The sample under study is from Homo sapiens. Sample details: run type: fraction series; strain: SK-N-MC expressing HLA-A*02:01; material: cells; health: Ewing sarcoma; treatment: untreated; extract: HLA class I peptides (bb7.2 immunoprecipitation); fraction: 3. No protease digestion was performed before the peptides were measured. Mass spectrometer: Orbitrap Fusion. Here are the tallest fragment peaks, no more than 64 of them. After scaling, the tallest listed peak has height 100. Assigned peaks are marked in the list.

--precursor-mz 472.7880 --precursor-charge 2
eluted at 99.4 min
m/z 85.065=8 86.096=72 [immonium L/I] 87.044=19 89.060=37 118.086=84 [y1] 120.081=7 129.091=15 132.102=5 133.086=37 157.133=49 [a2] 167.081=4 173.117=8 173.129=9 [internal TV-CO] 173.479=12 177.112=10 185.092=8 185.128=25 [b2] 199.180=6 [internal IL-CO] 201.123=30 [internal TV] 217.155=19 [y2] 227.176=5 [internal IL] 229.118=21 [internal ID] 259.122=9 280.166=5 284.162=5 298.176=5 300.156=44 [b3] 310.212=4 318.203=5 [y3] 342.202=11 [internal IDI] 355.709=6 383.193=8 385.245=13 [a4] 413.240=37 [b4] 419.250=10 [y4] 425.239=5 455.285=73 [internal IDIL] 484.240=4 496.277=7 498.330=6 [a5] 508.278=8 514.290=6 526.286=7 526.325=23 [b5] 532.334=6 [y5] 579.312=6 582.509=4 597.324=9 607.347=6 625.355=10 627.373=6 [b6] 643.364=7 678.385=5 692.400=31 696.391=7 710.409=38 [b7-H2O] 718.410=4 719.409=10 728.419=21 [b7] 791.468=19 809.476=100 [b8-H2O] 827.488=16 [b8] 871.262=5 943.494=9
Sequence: AIDILTTVV (99%)
Elemental formula: C43H77N9O14 | Mass error: +2.6 ppm | Bond coverage: 7 of 8 | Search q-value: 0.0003 | Protein match: Importin-9 (IPO9, Q96P70) | Species: Homo sapiens | Measured neutral mass: 943.561 Da | Order not fixed by the main ion series: A1-I2